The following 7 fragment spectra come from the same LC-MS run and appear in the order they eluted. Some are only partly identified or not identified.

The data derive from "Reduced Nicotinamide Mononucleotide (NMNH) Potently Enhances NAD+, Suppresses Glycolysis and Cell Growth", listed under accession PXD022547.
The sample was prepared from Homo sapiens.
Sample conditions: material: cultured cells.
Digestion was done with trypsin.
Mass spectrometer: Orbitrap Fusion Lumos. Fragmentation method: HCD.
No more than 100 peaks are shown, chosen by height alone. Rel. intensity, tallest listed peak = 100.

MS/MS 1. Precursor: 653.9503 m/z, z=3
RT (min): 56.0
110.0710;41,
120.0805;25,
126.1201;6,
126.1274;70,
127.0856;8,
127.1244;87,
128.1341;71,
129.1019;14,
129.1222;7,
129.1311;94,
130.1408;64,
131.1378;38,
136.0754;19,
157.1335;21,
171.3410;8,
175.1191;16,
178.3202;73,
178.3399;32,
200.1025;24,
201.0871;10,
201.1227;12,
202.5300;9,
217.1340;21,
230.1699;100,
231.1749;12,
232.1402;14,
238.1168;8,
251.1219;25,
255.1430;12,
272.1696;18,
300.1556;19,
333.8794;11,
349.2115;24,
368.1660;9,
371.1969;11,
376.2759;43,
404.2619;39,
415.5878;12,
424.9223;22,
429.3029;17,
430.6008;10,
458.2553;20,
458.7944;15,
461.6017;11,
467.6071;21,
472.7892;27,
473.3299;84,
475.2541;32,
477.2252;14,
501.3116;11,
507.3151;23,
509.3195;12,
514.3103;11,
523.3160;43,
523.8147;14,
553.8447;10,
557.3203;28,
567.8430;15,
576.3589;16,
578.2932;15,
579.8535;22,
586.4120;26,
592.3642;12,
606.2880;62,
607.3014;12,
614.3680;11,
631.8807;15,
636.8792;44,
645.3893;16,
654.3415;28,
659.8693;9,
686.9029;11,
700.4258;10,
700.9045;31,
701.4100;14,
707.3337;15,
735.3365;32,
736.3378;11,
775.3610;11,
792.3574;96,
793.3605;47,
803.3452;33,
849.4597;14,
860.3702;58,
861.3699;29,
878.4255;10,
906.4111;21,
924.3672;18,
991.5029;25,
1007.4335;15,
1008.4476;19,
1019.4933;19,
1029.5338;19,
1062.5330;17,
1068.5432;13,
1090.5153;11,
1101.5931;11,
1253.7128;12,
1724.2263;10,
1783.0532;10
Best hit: [TMT6plex]-MGGMEGPFGGGM[Oxidation]ENMGR 95%
Peak assignments:
imm F: 120.0805
reporter: 126.1201
reporter: 126.1274
reporter: 127.1244
reporter: 128.1341
reporter: 129.1311
reporter: 130.1408
reporter: 131.1378
y1: 175.1191
tag ion: 230.1699
tag ion isotope: 231.1749
y2: 232.1402
b3: 475.2541
y4: 477.2252
b4: 606.2880
b5: 735.3365
b5 isotope: 736.3378
b6: 792.3574
b6 isotope: 793.3605
y8-CH4SO: 803.3452
y9-CH4SO: 860.3702
y9-CH4SO isotope: 861.3699
y9: 924.3672
y10-CH4SO: 1007.4335

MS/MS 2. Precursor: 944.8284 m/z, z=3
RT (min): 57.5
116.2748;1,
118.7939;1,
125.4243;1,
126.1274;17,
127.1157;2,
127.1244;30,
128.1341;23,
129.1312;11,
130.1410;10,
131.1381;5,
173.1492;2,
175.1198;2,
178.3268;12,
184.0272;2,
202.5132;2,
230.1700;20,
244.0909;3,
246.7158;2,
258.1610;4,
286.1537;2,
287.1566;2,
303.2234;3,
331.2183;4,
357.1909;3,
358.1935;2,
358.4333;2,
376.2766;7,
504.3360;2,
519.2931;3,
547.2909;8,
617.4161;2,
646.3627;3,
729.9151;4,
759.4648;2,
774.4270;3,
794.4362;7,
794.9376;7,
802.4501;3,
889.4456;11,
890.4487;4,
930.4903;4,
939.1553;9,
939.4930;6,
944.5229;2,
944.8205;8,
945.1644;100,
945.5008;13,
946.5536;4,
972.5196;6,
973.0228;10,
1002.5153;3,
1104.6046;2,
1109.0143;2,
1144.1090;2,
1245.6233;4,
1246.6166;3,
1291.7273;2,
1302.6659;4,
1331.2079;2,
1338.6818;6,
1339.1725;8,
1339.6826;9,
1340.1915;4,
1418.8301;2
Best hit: [TMT6plex]-TSEVQDLQDEVQRENTNLQK[TMT6plex] 99%
Peak assignments:
reporter: 126.1274
reporter: 127.1244
reporter: 128.1341
reporter: 129.1312
reporter: 130.1410
reporter: 131.1381
tag ion: 230.1700
internal QD: 244.0909
internal RE: 286.1537
a1: 303.2234
b1: 331.2183
y1: 376.2766
y2: 504.3360
a3: 519.2931
b3: 547.2909
y3: 617.4161
b4: 646.3627
y10^2+: 729.9151
b5: 774.4270
y11^2+: 794.4362
y11^2+ isotope: 794.9376
b6: 889.4456
b6 isotope: 890.4487
precursor-NH3^3+: 939.1553
precursor-NH3^3+ isotope: 939.4930
y6: 946.5536
y14^2+: 972.5196
y14^2+ isotope: 973.0228
b9: 1245.6233
b9 isotope: 1246.6166

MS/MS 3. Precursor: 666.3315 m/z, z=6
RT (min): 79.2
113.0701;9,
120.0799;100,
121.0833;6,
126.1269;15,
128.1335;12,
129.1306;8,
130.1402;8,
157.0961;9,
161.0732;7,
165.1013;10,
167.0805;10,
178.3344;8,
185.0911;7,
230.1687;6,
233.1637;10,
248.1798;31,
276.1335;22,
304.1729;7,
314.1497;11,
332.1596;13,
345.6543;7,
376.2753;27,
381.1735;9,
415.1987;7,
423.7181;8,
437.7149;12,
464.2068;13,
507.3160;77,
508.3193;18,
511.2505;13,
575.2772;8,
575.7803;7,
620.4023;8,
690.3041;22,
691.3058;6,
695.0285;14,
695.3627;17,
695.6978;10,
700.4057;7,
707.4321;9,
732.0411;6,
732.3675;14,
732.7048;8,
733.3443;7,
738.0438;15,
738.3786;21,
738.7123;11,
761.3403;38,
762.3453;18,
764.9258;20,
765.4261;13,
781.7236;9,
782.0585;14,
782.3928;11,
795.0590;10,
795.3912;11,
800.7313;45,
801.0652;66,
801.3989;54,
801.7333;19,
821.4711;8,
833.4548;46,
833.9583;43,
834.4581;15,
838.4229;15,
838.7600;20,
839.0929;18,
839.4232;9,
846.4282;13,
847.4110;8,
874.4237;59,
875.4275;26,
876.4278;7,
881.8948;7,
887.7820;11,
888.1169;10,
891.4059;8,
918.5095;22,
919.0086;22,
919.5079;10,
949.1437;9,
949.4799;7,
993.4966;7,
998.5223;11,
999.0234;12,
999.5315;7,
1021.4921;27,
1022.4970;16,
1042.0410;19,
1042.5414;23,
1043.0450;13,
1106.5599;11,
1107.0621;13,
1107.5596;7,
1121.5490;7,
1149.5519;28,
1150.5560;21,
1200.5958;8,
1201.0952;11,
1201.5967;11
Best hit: [TMT6plex]-FRC[Carbamidomethyl]PEALFQPSFLGMESC[Carbamidomethyl]GIHETTFNSIMK[TMT6plex] 60%
Peak assignments:
imm F: 120.0799
imm F isotope: 121.0833
reporter: 126.1269
reporter: 128.1335
reporter: 129.1306
reporter: 130.1402
tag ion: 230.1687
internal PSF-H2O: 314.1497
internal PSF: 332.1596
y1: 376.2753
y2: 507.3160
y2 isotope: 508.3193
y3: 620.4023
y4: 707.4321
y5: 821.4711
b12-H2O^2+: 846.4282

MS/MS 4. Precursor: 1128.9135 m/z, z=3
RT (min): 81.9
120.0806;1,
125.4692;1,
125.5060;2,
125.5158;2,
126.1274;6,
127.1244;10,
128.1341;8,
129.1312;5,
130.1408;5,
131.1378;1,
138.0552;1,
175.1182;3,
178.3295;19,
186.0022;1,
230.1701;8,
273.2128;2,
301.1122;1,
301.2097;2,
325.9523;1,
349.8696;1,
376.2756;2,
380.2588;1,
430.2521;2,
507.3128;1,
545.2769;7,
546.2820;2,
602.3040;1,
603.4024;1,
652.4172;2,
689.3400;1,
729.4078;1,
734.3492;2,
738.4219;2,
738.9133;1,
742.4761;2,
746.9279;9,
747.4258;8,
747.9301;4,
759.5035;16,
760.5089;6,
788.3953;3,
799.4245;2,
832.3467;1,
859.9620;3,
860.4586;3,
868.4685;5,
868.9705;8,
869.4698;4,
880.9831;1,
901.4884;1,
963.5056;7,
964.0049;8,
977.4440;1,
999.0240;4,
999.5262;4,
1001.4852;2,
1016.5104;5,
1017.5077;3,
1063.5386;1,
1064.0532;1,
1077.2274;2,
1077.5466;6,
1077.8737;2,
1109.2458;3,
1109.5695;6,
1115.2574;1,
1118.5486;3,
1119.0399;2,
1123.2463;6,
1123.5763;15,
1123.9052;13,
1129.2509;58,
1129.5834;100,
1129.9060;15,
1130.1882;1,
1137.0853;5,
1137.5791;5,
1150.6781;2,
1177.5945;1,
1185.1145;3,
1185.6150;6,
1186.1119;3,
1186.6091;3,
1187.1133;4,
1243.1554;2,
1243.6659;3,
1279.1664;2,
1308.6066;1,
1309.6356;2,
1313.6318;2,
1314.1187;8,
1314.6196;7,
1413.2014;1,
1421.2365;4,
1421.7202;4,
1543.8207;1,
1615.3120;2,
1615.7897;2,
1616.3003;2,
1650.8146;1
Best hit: [TMT6plex]-AEDGSVIDYELIDQDARDLYDAGVK[TMT6plex]R 99%
Peak assignments:
reporter: 126.1274
reporter: 127.1244
reporter: 128.1341
reporter: 129.1312
reporter: 130.1408
reporter: 131.1378
y1: 175.1182
tag ion: 230.1701
a1: 273.2128
b1: 301.2097
y5^2+: 380.2588
b2: 430.2521
b3: 545.2769
b3 isotope: 546.2820
b4: 602.3040
b5: 689.3400
y11-NH3^2+: 738.4219
y5-NH3: 742.4761
y11^2+: 746.9279
y11^2+ isotope: 747.4258
y11^2+ 2nd isotope: 747.9301
y5: 759.5035
y5 isotope: 760.5089
b6: 788.3953
y13-NH3^2+: 859.9620
y13-NH3^2+ isotope: 860.4586
y13^2+: 868.4685
y13^2+ isotope: 868.9705
y13^2+ 2nd isotope: 869.4698
b7: 901.4884
b8: 1016.5104
b8 isotope: 1017.5077
precursor-NH3^3+: 1123.2463
precursor-NH3^3+ isotope: 1123.5763
precursor-NH3^3+ 2nd isotope: 1123.9052
y8: 1150.6781
y18^2+: 1185.1145
y18^2+ isotope: 1185.6150
y18^2+ 2nd isotope: 1186.1119
y18^2+ 3rd isotope: 1186.6091
b10: 1308.6066
b21^2+: 1313.6318
b11: 1421.7202

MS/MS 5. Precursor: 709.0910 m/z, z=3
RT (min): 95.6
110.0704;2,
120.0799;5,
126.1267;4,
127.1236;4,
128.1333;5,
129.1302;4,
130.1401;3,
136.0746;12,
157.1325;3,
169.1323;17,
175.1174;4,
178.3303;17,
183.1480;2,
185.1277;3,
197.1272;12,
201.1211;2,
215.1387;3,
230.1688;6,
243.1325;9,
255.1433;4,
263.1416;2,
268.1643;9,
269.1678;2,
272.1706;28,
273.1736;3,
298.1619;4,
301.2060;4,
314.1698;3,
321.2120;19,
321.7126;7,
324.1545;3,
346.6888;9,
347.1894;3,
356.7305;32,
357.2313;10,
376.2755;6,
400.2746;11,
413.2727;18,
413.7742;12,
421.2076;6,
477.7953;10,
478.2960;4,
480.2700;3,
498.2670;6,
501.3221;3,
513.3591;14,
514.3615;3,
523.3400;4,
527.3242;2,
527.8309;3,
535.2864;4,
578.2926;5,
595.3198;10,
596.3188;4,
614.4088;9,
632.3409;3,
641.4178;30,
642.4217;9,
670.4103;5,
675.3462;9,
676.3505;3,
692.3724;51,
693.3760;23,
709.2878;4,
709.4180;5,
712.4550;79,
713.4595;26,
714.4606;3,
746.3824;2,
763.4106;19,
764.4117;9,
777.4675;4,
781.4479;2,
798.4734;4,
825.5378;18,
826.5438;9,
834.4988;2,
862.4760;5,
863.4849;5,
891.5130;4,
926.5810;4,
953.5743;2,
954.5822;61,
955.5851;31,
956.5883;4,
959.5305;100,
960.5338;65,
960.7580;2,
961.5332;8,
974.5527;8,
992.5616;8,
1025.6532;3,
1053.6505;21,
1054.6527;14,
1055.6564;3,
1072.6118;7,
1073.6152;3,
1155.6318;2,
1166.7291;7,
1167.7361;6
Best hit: [TMT6plex]-AVLQALEVLPVAPPPEPR 99%
Peak assignments:
reporter: 126.1267
reporter: 127.1236
reporter: 128.1333
reporter: 129.1302
reporter: 130.1401
internal AL-CO: 157.1325
internal PV-CO: 169.1323
y1: 175.1174
internal AL: 185.1277
internal PV: 197.1272
internal LE-CO: 215.1387
tag ion: 230.1688
internal LE: 243.1325
y2-NH3: 255.1433
internal PVA: 268.1643
internal PVA isotope: 269.1678
y2: 272.1706
y2 isotope: 273.1736
y5^2+: 298.1619
b1: 301.2060
internal ALE: 314.1698
internal PPE: 324.1545
y6^2+: 346.6888
y6^2+ isotope: 347.1894
b2: 400.2746
internal PPPE: 421.2076
y9^2+: 480.2700
y4: 498.2670
b3: 513.3591
b3 isotope: 514.3615
y5-NH3: 578.2926
y5: 595.3198
y5 isotope: 596.3188
b4: 641.4178
b4 isotope: 642.4217
y6-NH3: 675.3462
y6-NH3 isotope: 676.3505
y6: 692.3724
y6 isotope: 693.3760
b5: 712.4550
b5 isotope: 713.4595
b5 2nd isotope: 714.4606
y7-NH3: 746.3824
y7: 763.4106
y7 isotope: 764.4117
b6: 825.5378
b6 isotope: 826.5438
y8: 862.4760
y8 isotope: 863.4849
a7: 926.5810
b7: 954.5822
b7 isotope: 955.5851
b7 2nd isotope: 956.5883
y9: 959.5305
y9 isotope: 960.5338
y9 2nd isotope: 961.5332
a8: 1025.6532
b8: 1053.6505
b8 isotope: 1054.6527
b8 2nd isotope: 1055.6564
y10: 1072.6118
y10 isotope: 1073.6152
b9: 1166.7291
b9 isotope: 1167.7361

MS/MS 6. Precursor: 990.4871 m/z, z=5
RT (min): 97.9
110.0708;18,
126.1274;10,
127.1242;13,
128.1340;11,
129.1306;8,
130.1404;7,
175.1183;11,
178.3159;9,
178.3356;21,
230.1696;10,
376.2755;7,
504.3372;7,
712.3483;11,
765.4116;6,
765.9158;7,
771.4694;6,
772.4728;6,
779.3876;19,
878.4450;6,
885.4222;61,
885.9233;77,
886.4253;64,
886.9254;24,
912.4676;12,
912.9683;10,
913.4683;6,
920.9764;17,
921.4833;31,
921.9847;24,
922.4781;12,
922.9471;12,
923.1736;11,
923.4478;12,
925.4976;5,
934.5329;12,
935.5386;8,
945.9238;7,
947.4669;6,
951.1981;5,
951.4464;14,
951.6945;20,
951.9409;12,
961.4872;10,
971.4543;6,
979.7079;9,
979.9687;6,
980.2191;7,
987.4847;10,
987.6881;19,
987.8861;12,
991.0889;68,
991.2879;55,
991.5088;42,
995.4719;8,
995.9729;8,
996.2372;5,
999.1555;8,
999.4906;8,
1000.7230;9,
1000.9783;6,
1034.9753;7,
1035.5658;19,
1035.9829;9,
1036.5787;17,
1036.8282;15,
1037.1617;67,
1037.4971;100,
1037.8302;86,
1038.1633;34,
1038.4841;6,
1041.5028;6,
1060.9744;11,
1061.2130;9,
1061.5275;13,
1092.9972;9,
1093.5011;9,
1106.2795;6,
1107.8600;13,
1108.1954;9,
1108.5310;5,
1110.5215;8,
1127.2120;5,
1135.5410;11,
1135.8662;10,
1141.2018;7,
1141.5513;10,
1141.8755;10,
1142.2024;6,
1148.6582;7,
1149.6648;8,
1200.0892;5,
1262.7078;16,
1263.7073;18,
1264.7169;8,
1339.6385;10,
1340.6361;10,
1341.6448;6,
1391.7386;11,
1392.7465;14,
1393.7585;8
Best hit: [TMT6plex]-GYFDEEMNRVLADPSDDTK[TMT6plex]GFFDPNTHENLTYLQLLER 99%
Peak assignments:
imm H: 110.0708
reporter: 126.1274
reporter: 127.1242
reporter: 128.1340
reporter: 129.1306
reporter: 130.1404
y1: 175.1183
tag ion: 230.1696
b4: 712.3483
y6: 771.4694
y6 isotope: 772.4728
b13^2+: 885.4222
b13^2+ isotope: 885.9233
b13^2+ 2nd isotope: 886.4253
b13^2+ 3rd isotope: 886.9254
y15-NH3^2+: 912.4676
y15-NH3^2+ isotope: 912.9683
y15-NH3^2+ 2nd isotope: 913.4683
y15^2+: 920.9764
y15^2+ isotope: 921.4833
y15^2+ 2nd isotope: 921.9847
y15^2+ 3rd isotope: 922.4781
y7: 934.5329
y7 isotope: 935.5386
y23^3+: 999.1555
y23^3+ isotope: 999.4906
b16^2+: 1034.9753
y8: 1035.5658
b23^3+: 1036.8282
y9: 1148.6582
y9 isotope: 1149.6648
y10: 1262.7078
y10 isotope: 1263.7073
y10 2nd isotope: 1264.7169
y11: 1391.7386
y11 isotope: 1392.7465
y11 2nd isotope: 1393.7585

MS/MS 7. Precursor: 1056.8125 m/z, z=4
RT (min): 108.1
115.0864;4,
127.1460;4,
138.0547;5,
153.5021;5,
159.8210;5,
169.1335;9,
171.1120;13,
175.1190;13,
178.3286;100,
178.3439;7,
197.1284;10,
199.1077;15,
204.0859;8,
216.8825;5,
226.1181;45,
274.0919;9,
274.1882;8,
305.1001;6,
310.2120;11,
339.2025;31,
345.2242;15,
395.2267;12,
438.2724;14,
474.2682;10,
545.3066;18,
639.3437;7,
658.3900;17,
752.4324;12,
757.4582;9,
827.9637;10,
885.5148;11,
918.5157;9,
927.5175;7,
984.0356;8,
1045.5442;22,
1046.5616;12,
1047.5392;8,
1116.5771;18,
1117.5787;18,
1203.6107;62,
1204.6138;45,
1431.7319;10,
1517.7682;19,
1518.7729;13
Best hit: [Acetyl]-MMPTPVILLK[TMT6plex]EGTDSSQGIPQLVSNISAC[Carbamidomethyl]QVIAEAVR 90%
Peak assignments:
y1: 175.1190
y2: 274.1882
b2: 305.1001
internal PVI: 310.2120
internal IPQ: 339.2025
y3: 345.2242
internal PTPV: 395.2267
internal PQLV: 438.2724
y4: 474.2682
y5: 545.3066
internal PQLVSN: 639.3437
y6: 658.3900
y7: 757.4582
y8: 885.5148
y9: 1045.5442
y10: 1116.5771
y10 isotope: 1117.5787
y11: 1203.6107
y11 isotope: 1204.6138
y14: 1517.7682
y14 isotope: 1518.7729